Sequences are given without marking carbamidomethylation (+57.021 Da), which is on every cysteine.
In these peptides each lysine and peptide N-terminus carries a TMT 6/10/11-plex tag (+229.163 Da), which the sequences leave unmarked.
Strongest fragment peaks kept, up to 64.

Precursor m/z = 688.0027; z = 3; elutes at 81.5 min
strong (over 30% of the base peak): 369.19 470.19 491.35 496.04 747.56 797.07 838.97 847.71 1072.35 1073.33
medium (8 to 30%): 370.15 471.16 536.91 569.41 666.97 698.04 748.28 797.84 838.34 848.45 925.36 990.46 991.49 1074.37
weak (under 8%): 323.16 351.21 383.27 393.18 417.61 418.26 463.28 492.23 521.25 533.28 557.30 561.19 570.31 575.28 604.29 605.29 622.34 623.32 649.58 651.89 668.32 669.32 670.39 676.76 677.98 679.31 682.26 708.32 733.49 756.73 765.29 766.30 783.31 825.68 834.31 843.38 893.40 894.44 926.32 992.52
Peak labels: y3 = 369.19 | y4 = 470.19 | y6 = 668.32 | y8 = 893.40 | y9 = 990.46 | y9 2+ = 496.04 | b3 = 561.19 | b4 = 708.32 | b5 = 765.29 | b6 = 925.36 | b7 = 1072.35 | b7 2+ = 536.91 | b10 2+ = 698.04 | b11 2+ = 747.56 | b12 2+ = 797.07 | b13 2+ = 847.71 | b5-NH3 = 748.28 | b13-H2O 2+ = 838.34 | a3 = 533.28 | y10 2+ or y5 = 569.41 | y3 13C = 370.15 | y4 13C = 471.16 | y6 13C = 669.32 | b5 13C = 766.30 | b6 13C = 926.32
Suggested sequence: SDEFGCM(ox)PPQVVTPPR
Match probability: 0.99
Next best: none
Elemental formula: C86[13C]4H141N22[15N]O28S2; Share of listed intensity explained: 65%; Protein match: Basement membrane-specific heparan sulfate proteoglycan core protein (HSPG2, P98160); Protein positions: 398-413; Organism: Homo sapiens; Order not fixed by the main ion series: S1-E3, P9-Q10, P14-R16

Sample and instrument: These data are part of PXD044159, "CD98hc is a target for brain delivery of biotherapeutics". Sample from Homo sapiens. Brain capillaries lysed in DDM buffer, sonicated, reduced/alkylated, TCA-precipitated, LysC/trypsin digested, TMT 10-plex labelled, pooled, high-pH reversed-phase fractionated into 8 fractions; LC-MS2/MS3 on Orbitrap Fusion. Protein digestion was performed with trypsin. Tandem mass spectra were obtained on Orbitrap Fusion by means of CID fragmentation. The fragment scans are low resolution (about ±0.5 m/z).